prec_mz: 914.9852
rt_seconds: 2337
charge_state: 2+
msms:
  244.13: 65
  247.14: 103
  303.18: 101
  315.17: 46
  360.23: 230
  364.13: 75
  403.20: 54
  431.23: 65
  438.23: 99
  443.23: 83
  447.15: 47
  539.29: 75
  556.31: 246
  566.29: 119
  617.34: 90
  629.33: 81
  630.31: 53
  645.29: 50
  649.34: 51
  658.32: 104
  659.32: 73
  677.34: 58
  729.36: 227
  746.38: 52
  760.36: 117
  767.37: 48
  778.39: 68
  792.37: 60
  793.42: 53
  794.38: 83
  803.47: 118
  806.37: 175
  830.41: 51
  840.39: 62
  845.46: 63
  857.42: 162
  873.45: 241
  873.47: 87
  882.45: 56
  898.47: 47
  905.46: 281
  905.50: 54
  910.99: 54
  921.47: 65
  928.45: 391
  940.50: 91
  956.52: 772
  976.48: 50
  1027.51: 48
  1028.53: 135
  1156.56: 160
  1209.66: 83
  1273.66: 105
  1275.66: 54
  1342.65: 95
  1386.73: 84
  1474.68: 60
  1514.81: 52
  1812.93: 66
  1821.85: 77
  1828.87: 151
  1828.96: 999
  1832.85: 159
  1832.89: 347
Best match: SGVAQLGM(+15.99)IPIENSIAGR (firm, 99%)
Mods: oxidation on M8
Monoisotopic mass: 1827.9513 Da
Precursor mass error: +2.5 ppm
Explained intensity: 43%
Cleavages seen: 9 of 17
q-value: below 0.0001
Organism: Caulobacter vibrioides
Observed mass: 1827.956 Da
Peaks accounted for:
y3 303.18
y6 617.34
y7 746.38
y9 956.52
y12 1273.66
y13 1386.73
y14 1514.81
y15++ 793.42
b3 244.13
b4 315.17
b5 443.23
b6 556.31
b8 760.36
b9 873.45
y7-NH3 729.36
y12-CH4SO 1209.66
a9 845.46
prec 1828.96
int. LGM(+15.99)I 431.23

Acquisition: The sample derives from Caulobacter vibrioides NA1000. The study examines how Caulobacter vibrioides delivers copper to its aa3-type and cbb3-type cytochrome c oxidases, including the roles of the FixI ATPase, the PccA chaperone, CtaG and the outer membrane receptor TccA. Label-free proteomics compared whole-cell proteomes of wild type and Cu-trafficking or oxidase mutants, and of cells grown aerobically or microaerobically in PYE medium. Conditions of this sample: strain: NA1000; material: whole cells. The enzyme used for digestion was trypsin. The data come from timsTOF Pro.